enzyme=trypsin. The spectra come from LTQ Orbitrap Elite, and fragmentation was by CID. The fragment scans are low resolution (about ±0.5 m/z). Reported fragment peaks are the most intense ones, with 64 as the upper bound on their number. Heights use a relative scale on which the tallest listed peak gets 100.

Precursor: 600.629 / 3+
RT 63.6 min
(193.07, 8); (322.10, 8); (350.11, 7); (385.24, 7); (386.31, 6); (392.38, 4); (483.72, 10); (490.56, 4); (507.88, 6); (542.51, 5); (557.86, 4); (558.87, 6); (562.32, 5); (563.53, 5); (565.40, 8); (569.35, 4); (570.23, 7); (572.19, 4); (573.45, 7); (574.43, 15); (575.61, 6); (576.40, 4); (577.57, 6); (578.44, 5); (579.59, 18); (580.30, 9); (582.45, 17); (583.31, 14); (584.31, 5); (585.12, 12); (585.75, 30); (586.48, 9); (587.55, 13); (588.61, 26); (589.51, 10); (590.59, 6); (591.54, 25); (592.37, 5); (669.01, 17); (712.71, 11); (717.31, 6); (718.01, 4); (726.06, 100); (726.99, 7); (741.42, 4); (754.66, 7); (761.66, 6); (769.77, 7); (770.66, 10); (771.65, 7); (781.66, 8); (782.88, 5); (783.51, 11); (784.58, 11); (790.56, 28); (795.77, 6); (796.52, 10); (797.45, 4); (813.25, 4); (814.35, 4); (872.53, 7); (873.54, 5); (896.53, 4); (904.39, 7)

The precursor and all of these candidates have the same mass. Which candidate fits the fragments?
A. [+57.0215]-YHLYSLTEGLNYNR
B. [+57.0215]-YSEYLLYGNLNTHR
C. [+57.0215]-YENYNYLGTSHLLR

Option C, [+57.0215]-YENYNYLGTSHLLR. How many b and y ions does each candidate match? 4 for A, 3 for B and 11 for C.

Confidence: 85%
Fragment annotation: {"783.51": "y7", "896.53": "y8 +L", "587.55": "y10^2 +NY", "669.01": "y11^2 +Y", "726.06": "y12^2 +N", "790.56": "y13^2 +E", "350.11": "b2 +[+57.0215]-YE", "741.42": "b5 +NYN", "904.39": "b6 +Y", "588.61": "b9^2 +LGT", "193.07": "a1", "322.10": "a2"}